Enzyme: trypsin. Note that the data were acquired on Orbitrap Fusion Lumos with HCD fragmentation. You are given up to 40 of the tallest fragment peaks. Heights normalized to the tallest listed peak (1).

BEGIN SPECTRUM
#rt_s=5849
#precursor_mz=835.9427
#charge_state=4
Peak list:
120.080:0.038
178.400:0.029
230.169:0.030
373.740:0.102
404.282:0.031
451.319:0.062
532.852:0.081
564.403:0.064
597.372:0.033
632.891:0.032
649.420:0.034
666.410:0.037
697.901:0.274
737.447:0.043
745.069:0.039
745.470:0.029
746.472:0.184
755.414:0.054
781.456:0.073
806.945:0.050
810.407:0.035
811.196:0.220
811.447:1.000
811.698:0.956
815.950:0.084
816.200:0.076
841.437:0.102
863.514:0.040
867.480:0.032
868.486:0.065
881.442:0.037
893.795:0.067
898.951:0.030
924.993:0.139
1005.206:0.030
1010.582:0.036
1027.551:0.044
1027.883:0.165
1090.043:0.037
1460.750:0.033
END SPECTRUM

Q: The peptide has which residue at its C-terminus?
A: Lysine [K].

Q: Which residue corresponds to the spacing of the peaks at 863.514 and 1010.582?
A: gap=147.068; residue=phenylalanine (F); residue mass=147.068

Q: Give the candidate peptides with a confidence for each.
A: (tmtpro)-VIK(tmtpro)DEALS(ph)DGDDLRDFPSDLK(tmtpro)
Confidence: 99%

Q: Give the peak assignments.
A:
immonium F 120.08
b1 404.28
y1 451.32
b4^2 532.85
y2 564.40
b5^2 597.37
b6^2 632.89
y9^2 697.90
y10^2 755.41
b9-H3PO4^2 781.46
parent-H3PO4^4 811.45
parent-H3PO4^4 isotope 811.70
y12^2 841.44
y5 863.51
b11-H3PO4^2 867.48
y13^2 898.95
b12-H3PO4^2 924.99
y6 1010.58
y17-H3PO4^2 1090.04

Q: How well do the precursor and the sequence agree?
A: Calculated m/z: 835.9428; error: -0.1 ppm.

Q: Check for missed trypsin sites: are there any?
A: Uncut after K3 and R14; total 2.